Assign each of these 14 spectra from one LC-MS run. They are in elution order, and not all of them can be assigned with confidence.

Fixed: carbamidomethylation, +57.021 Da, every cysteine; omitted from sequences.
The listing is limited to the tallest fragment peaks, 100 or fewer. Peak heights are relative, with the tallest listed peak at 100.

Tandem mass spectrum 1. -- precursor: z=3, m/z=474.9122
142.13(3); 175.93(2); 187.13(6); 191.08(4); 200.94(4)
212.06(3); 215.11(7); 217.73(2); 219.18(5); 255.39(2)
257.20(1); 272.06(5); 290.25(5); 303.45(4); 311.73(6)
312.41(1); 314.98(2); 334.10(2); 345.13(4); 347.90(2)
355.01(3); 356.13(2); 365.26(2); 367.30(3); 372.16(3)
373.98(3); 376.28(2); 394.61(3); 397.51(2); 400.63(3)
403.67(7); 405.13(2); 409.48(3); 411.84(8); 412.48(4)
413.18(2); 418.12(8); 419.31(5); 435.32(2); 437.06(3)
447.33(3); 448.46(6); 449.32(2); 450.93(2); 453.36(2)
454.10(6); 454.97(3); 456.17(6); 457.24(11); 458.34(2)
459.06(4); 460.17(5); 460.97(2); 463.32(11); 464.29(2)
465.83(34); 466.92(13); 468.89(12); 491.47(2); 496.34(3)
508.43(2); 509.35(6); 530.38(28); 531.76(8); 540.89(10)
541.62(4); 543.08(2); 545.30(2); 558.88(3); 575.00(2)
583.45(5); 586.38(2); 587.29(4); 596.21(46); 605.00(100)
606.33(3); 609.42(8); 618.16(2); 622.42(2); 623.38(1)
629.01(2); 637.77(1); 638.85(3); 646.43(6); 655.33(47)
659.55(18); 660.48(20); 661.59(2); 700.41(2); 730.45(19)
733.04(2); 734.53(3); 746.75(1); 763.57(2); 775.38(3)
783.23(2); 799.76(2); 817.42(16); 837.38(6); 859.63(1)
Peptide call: ITQEEAEIHPQK (secure, 99%)
Chemical formula: C61H99N17O22
Fragment assignments:
215.11: b2+
372.16: y3+
411.84: y7++
468.89: parent-H2O+++
509.35: y4+
531.76: y9-H2O++
540.89: y9++
605.00: y10++
622.42: y5+
655.33: y11++

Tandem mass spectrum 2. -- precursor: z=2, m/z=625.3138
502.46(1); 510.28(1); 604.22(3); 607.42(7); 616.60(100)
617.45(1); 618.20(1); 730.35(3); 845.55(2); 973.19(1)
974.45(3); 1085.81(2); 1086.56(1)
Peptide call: QFEDGYHIIK (probable, 90%)
Chemical formula: C58H84N14O17
Fragment assignments:
510.28: y4+
616.60: parent-H2O++
730.35: y6+
974.45: y8+

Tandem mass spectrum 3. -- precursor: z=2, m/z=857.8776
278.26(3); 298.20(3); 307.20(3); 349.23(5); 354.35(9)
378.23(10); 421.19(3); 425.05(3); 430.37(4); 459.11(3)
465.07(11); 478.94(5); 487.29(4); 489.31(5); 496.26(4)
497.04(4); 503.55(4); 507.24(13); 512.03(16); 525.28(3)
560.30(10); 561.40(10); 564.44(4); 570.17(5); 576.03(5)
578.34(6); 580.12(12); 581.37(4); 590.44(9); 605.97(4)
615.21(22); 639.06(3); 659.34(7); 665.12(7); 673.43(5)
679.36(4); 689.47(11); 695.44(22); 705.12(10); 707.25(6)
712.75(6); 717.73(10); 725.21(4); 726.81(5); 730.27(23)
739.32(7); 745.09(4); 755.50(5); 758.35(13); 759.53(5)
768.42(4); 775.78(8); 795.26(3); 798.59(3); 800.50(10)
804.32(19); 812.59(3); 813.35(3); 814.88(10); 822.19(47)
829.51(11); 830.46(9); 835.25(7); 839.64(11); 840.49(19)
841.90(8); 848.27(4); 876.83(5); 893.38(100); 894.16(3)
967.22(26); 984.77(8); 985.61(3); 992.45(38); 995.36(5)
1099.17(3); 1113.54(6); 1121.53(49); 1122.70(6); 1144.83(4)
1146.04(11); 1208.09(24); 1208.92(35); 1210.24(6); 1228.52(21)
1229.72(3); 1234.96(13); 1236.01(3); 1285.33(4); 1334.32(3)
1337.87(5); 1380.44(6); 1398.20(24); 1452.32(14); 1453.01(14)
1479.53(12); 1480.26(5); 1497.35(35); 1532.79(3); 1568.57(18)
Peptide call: DM[+15.9949]DESEVYDQGLVAK (secure, 99%)
Chemical formula: C71H111N17O30S
Fragment assignments:
378.23: b3+
430.37: y4+
478.94: a4+
487.29: y5+
507.24: b4+
561.40: y10++
576.03: b5-H2O+
615.21: y6+
705.12: b6-H2O+
726.81: y13++
730.27: y7+
800.50: y14++
804.32: b7-H2O+
822.19: b7+
893.38: y8+
967.22: b8-H2O+
992.45: y9+
1121.53: y10+
1122.70: y10+ M+1
1208.92: y11+
1210.24: b10-H2O+
1228.52: b10+
1285.33: b11+
1380.44: b12-H2O+
1479.53: b13-H2O+
1497.35: b13+
1568.57: b14+

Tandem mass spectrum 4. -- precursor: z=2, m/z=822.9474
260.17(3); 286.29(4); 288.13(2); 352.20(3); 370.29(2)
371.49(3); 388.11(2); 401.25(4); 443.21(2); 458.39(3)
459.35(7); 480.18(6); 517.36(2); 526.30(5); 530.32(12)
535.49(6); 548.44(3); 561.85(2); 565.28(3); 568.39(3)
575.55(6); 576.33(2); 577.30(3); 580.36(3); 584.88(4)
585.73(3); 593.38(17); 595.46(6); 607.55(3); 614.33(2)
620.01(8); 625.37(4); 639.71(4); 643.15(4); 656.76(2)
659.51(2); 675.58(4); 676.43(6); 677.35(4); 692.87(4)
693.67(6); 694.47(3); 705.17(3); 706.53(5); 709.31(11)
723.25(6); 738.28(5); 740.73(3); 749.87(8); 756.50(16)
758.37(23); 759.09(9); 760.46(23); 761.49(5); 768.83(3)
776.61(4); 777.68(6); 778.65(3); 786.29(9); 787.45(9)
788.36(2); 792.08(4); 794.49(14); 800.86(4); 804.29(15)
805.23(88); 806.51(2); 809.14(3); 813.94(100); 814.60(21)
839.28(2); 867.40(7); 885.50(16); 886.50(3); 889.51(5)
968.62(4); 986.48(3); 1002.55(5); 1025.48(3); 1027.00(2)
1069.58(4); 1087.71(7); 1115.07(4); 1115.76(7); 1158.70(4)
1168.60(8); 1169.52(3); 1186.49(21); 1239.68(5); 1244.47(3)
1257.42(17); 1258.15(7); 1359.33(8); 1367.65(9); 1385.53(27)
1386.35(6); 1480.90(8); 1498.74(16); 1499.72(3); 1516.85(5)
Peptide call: ERDEILETTVAQLK (secure, 99%)
Chemical formula: C70H121N19O26
Fragment assignments:
260.17: y2+
286.29: b2+
370.29: y3-H2O+
388.11: y3+
401.25: b3+
459.35: y4+
530.32: b4+
625.37: b5-H2O+
643.15: b5+
659.51: y6+
738.28: b6-H2O+
756.50: b6+
758.37: y13++
760.46: y7+
761.49: y7+ M+1
813.94: parent-H2O++
867.40: b7-H2O+
885.50: b7+
886.50: b7+ M+1
889.51: y8+
986.48: b8+
1002.55: y9+
1069.58: b9-H2O+
1115.76: y10+
1168.60: b10-H2O+
1186.49: b10+
1239.68: b11-H2O+
1257.42: b11+
1367.65: b12-H2O+
1385.53: b12+
1386.35: b12+ M+1
1480.90: b13-H2O+
1498.74: b13+
1499.72: b13+ M+1

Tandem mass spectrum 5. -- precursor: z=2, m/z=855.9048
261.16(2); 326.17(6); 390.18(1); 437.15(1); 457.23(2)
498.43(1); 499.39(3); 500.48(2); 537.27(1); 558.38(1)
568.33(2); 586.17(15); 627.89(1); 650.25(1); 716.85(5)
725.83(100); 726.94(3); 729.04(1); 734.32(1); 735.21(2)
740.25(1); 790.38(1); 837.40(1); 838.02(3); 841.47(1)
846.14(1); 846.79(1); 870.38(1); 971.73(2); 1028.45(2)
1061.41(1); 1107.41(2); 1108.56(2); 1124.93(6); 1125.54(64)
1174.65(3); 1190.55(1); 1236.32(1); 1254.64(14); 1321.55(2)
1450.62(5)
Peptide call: MEPVEPGTGYIFENK (secure, 99%)
Chemical formula: C77H115N17O25S
Fragment assignments:
586.17: b5+
716.85: y13-H2O++
725.83: y13++
1125.54: y10+
1174.65: b11+
1254.64: y11+

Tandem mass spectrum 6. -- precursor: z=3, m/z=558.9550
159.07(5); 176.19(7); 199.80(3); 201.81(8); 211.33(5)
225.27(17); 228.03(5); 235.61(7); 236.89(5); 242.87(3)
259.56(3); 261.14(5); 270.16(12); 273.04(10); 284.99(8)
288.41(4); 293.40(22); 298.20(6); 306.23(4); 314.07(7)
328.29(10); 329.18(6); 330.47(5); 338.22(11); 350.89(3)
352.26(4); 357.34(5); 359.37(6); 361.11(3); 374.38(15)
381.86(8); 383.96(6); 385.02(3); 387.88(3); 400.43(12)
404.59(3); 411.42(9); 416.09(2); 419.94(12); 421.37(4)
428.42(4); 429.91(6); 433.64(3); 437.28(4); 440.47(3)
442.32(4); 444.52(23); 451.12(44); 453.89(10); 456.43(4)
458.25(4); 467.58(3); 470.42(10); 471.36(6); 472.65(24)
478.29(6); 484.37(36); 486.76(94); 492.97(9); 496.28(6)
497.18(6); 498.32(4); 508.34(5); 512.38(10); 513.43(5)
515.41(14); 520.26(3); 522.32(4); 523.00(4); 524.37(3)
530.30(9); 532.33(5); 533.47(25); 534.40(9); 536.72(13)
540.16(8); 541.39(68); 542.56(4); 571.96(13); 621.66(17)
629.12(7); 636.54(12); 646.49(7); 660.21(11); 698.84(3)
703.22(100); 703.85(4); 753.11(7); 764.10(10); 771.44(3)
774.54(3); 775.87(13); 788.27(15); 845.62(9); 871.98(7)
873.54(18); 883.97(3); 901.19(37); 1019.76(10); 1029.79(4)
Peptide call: SPYQIAQLAGIECPK (secure, 99%)
Chemical formula: C74H119N19O23S
Fragment assignments:
444.52: y8++
451.12: b8++
486.76: b9++
515.41: b10++
571.96: b11++
636.54: b12++
660.21: b6+
703.22: y6+
788.27: b7+

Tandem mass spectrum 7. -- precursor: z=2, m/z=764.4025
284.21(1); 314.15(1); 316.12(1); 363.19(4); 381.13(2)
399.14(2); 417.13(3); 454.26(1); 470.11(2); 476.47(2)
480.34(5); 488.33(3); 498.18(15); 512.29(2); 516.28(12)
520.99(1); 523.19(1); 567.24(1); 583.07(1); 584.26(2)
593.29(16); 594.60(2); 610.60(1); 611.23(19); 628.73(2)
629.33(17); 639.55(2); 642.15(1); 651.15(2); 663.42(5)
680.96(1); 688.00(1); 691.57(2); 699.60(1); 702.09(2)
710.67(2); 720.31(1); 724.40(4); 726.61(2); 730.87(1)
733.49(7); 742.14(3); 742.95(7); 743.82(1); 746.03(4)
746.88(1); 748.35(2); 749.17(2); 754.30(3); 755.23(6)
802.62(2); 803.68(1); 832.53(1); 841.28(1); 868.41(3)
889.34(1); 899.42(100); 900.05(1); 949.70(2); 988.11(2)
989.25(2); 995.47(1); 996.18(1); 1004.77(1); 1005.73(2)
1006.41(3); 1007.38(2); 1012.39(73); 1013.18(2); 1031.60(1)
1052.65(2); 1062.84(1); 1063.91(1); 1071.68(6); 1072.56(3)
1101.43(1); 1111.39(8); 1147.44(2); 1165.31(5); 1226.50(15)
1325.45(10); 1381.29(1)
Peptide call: TTVDVLPYYLSEK (secure, 99%)
Chemical formula: C71H110N14O23
Fragment assignments:
363.19: y3+
399.14: b4-H2O+
417.13: b4+
488.33: a5+
498.18: b5-H2O+
516.28: b5+
611.23: b6-H2O+
629.33: b6+
663.42: y11++
755.23: parent-H2O++
899.42: y7+
1012.39: y8+
1052.65: b9+
1111.39: y9+
1226.50: y10+
1325.45: y11+

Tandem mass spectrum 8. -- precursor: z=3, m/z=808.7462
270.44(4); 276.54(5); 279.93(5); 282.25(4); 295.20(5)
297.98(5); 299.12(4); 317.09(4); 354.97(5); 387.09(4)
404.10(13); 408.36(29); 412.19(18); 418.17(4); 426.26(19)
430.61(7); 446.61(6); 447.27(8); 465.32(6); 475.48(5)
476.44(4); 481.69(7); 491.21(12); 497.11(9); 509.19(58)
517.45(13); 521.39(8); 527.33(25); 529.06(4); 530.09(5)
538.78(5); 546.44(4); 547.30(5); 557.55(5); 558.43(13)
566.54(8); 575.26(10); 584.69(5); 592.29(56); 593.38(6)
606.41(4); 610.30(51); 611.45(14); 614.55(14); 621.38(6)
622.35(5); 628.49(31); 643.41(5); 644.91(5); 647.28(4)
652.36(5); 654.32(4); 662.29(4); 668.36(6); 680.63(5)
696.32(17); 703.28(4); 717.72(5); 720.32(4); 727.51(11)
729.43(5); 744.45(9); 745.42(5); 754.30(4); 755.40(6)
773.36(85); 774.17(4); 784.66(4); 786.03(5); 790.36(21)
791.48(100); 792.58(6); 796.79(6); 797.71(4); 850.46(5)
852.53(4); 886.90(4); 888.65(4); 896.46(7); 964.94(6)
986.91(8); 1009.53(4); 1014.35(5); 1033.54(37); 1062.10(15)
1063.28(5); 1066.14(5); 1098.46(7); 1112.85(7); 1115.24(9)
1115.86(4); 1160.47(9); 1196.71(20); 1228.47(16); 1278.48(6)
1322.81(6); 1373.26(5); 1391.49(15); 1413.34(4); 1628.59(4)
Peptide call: ICGENITGGNVIYPGNLSTGIFK (uncertain, 60%)
Fragment assignments:
447.27: y4-NH3+
517.45: y10++
547.30: y5-H2O+
558.43: b11++
614.55: b12++
652.36: y6+
773.36: b15++
790.36: y15++
886.90: b17++
1009.53: b20++
1033.54: y10+
1066.14: b21++
1115.24: b11+
1196.71: y11+
1228.47: b12+
1391.49: b13+

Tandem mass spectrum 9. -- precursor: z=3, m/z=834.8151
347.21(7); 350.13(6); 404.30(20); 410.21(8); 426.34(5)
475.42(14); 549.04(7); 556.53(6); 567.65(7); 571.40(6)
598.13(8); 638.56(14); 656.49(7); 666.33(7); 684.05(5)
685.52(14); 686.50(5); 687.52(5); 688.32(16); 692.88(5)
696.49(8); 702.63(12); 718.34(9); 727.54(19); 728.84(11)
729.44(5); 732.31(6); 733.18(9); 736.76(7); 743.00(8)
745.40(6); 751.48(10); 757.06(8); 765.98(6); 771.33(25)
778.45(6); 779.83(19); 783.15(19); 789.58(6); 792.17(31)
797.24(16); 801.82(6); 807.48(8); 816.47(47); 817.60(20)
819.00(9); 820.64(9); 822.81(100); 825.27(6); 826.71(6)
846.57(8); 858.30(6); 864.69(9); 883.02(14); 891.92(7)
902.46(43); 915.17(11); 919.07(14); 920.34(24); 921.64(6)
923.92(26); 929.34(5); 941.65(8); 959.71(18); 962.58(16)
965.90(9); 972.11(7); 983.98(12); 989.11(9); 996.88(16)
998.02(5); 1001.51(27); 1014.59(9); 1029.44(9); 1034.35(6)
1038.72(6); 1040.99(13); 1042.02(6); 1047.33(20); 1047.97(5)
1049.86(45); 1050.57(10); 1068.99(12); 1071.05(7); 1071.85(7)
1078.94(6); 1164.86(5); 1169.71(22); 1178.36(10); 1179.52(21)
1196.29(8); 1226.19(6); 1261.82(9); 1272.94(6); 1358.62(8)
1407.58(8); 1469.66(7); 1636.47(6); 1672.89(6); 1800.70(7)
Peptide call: VTILGTATYPVATNVVTVQVAGTVK (secure, 99%)
Chemical formula: C113H192N28O35
Fragment assignments:
347.21: y3+
404.30: y4+
475.42: y5+
656.49: b7+
692.88: b14-H2O++
751.48: b15++
792.17: y16++
891.92: b18-H2O++
902.46: y9+
915.17: y18-H2O++
920.34: b9+
923.92: y18++
959.71: y19++
1001.51: y10+
1014.59: b20++
1038.72: y21++
1040.99: b21-H2O++
1049.86: b21++
1169.71: b24-H2O++ or b12-H2O+

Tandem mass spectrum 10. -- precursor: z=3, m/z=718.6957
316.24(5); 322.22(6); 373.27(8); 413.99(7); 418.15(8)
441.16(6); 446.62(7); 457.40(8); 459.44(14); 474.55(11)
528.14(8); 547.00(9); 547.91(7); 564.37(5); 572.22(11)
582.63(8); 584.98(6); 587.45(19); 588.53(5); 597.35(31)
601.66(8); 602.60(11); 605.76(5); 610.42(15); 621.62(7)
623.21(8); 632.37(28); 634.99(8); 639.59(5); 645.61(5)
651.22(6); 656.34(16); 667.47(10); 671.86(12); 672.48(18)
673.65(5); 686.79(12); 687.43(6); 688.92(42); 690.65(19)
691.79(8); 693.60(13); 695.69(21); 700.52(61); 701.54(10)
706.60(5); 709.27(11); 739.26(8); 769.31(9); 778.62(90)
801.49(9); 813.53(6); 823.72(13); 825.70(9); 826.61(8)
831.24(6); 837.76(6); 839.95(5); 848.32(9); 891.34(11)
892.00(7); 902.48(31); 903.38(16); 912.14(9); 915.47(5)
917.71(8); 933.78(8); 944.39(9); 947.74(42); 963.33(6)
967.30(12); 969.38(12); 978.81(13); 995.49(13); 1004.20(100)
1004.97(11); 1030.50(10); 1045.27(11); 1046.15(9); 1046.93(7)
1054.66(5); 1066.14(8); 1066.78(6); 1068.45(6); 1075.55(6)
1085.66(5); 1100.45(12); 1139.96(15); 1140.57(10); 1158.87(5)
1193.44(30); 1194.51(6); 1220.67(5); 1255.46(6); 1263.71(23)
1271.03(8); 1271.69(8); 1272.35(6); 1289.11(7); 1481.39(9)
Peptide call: GNLDQQITTEYLGDFQAIK (probable, 90%)
Chemical formula: C95H148N24O33
Fragment assignments:
459.44: y4+
632.37: b11++
656.34: b6+
688.92: b12++
693.60: y12++
769.31: b7+
778.62: y7+
947.74: b17++
1004.20: b18++
1054.66: y9+
1100.45: b10+
1263.71: b11+

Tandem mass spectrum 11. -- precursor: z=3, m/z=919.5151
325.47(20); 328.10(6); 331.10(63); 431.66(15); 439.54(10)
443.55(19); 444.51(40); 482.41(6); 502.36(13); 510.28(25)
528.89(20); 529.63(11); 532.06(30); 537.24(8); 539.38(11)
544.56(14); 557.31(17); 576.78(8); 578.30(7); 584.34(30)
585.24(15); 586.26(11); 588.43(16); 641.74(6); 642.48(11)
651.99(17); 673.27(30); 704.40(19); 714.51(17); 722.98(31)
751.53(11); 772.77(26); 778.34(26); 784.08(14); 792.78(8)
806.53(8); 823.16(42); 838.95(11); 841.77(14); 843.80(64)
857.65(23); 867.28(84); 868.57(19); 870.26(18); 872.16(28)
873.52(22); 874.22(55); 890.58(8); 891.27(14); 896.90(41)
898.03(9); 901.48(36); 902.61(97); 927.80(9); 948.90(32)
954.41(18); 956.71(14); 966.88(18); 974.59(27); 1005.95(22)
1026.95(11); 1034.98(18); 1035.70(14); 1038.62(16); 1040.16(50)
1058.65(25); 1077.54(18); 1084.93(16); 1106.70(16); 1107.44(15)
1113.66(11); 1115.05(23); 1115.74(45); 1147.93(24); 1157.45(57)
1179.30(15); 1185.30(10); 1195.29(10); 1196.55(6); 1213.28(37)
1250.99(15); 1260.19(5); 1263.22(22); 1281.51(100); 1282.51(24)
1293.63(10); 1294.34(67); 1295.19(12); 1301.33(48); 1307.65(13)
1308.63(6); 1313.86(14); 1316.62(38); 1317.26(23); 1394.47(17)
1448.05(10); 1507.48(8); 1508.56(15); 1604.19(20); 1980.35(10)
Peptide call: VVNSQLEDGLGTVKPLTDVIYAGVIR (secure, 99%)
Chemical formula: C123H206N32O39
Fragment assignments:
444.51: y4+
482.41: y13+++
722.98: y13++
772.77: y14++
823.16: y15++
867.28: b8-H2O+ or b17-H2O++
890.58: y8+
974.59: b19-H2O++
1040.16: b20++
1058.65: y20++
1106.70: y10+ or y21-NH3++
1115.05: y21++
1157.45: b22++
1179.30: y22++
1196.55: b12-NH3+
1213.28: b12+
1316.62: y12+

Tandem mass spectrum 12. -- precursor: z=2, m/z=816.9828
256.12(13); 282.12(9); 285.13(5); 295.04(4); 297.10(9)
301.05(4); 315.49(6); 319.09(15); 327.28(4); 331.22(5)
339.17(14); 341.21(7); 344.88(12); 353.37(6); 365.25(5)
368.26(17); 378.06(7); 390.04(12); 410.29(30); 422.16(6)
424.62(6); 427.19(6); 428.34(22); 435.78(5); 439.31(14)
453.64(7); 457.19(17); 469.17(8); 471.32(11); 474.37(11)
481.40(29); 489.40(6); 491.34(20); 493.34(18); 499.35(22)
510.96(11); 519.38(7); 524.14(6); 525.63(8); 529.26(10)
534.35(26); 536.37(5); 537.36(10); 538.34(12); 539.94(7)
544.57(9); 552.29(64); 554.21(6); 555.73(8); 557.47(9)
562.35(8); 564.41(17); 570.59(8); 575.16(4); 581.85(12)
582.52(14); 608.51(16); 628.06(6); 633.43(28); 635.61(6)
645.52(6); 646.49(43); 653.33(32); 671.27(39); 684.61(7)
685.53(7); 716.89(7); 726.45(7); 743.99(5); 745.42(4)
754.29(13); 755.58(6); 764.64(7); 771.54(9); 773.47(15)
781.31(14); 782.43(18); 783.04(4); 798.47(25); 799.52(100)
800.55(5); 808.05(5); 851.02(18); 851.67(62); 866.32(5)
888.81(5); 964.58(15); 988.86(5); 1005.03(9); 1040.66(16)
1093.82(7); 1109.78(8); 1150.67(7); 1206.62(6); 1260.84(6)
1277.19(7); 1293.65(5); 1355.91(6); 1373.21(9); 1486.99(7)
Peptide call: SPLEIELPGPLNLIK (probable, 90%)
Chemical formula: C76H129N17O22
Fragment assignments:
427.19: b4+
582.52: y5-H2O+
754.29: y7+
773.47: y14++
782.43: b7+
808.05: parent-H2O++
851.67: y8+
964.58: y9+
1093.82: y10+
1206.62: y11+
1260.84: b12+
1486.99: b14+

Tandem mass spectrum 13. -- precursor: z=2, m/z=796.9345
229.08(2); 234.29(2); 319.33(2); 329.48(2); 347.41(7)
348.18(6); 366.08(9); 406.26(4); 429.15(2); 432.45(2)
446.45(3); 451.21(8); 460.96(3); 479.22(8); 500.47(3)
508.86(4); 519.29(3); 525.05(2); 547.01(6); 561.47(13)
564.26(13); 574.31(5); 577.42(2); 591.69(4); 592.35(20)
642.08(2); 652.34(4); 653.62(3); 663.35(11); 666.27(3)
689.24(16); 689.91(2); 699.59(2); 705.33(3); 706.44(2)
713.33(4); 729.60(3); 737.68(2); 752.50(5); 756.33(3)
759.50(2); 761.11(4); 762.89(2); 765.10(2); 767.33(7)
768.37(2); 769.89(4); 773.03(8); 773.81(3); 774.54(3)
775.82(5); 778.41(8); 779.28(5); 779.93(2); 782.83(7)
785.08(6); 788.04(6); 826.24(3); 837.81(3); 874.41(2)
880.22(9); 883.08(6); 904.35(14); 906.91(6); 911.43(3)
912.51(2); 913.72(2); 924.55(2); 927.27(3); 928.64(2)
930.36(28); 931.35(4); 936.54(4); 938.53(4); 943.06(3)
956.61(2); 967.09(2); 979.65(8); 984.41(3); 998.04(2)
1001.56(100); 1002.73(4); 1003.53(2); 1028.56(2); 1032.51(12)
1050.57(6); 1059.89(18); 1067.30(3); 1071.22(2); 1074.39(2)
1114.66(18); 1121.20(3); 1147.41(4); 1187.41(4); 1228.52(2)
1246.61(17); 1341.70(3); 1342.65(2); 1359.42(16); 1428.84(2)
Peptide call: YSDLIAQIQDVLSK (secure, 99%)
Chemical formula: C71H117N17O24
Fragment assignments:
366.08: b3+
451.21: a4+
479.22: b4+
561.47: y5+
564.26: a5+
574.31: b5-H2O+
592.35: b5+
663.35: b6+
689.24: y6+
904.35: b8+
930.36: y8+
931.35: y8+ M+1
1001.56: y9+
1002.73: y9+ M+1
1032.51: b9+
1114.66: y10+
1228.52: b11-H2O+
1246.61: b11+
1341.70: b12-H2O+

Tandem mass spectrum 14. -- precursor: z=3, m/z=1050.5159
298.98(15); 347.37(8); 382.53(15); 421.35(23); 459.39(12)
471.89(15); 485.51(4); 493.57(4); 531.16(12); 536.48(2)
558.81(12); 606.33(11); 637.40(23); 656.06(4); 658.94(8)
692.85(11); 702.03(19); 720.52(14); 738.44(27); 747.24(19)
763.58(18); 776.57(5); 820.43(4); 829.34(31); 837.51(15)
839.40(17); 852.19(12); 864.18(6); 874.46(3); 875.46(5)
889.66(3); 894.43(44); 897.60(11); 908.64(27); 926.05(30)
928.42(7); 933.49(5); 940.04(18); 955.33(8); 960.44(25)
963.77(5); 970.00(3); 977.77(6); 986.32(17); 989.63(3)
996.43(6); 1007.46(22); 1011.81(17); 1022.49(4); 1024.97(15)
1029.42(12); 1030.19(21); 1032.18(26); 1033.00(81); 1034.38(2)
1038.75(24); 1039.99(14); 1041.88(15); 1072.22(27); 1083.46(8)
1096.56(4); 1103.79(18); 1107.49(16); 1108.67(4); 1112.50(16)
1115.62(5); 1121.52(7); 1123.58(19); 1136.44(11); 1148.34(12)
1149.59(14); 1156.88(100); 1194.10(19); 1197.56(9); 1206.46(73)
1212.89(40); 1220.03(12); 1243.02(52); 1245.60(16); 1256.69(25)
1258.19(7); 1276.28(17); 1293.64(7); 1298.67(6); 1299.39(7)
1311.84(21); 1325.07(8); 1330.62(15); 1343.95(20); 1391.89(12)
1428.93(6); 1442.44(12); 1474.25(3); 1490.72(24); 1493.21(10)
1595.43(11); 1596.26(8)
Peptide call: ILAETPDTNGSLGCAISEAIEVAVTTDNCK (probable, 90%)
Chemical formula: C130H217N35O51S2
Fragment assignments:
421.35: y3+
536.48: y4+
637.40: y5+
720.52: y6-H2O+
738.44: y6+
820.43: y7-NH3+
837.51: y7+
908.64: y8+
989.63: y9-H2O+
1007.46: y9+ or b20++
1072.22: b21++
1136.44: y10+
1148.34: b23-H2O++
1156.88: b23++
1212.89: b12+
1311.84: y25++

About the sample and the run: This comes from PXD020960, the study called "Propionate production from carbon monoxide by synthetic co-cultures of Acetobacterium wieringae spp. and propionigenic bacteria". The study's record names Acetobacterium wieringae and Anaerotignum neopropionicum DSM 3847. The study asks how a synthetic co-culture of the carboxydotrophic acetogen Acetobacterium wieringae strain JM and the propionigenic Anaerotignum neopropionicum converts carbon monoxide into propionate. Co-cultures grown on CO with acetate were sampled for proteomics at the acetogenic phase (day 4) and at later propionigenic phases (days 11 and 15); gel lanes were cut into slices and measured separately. Sample details: strain: Acetobacterium wieringae strain JM + Anaerotignum neopropionicum DSM 3847; material: cell pellet; treatment: carbon monoxide with 20 mM acetate; medium: basal medium with 1 mM formate, 0.1 g/L yeast extract, 20 mM acetate, CO/N2/CO2 (50:30:20) headspace; time: day 4; extract: SDS lysate, in-gel trypsin digest; fraction: gel slice 1. Protein digestion was performed with trypsin. Spectra from LTQ Orbitrap, fragmentation method CID. Fragment tolerance: 0.5 m/z.